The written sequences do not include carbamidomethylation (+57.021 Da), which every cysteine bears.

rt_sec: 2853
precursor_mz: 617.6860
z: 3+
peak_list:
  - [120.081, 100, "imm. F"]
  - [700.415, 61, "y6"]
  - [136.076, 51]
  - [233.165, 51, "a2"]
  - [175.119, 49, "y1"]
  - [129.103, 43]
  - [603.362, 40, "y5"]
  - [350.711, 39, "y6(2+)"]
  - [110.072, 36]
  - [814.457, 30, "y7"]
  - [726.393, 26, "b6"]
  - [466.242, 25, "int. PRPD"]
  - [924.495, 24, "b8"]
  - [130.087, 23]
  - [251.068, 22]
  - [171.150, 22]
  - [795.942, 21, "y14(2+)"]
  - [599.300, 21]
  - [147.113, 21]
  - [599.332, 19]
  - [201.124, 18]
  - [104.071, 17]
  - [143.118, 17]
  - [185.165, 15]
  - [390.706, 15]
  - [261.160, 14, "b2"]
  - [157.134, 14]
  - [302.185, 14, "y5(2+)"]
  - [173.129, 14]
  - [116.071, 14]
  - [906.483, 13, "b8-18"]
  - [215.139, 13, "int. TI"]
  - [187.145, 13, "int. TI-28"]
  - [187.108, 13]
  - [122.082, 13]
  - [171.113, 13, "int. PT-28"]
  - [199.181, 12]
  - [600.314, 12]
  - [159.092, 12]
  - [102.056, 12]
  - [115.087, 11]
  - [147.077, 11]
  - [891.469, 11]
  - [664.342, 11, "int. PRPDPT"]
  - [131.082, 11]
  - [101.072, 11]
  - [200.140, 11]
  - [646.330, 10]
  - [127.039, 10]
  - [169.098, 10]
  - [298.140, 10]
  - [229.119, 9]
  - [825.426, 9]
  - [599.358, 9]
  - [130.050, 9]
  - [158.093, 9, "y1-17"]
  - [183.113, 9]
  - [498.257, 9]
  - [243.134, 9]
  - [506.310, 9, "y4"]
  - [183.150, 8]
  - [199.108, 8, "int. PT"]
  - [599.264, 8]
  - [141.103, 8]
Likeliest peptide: LFPRPDPTINPPFLAR
Confidence: 99%
Close rivals: n/a
Mods: none
Chemical formula: C88H135N23O21
Calculated mass: 1850.0203 Da
Error: +8.6 ppm
Matched intensity: 47%
Neutral mass: 1850.036 Da
Stretches of unproven order: L1-F2, P3-D6, P7-T8, F13-A15

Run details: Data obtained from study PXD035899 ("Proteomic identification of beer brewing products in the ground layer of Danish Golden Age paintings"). Recorded for this sample: material: painting ground layer (canvas). The peptides come from proteins digested with trypsin. The measurements used Q Exactive HF as the mass spectrometer and HCD for fragmentation.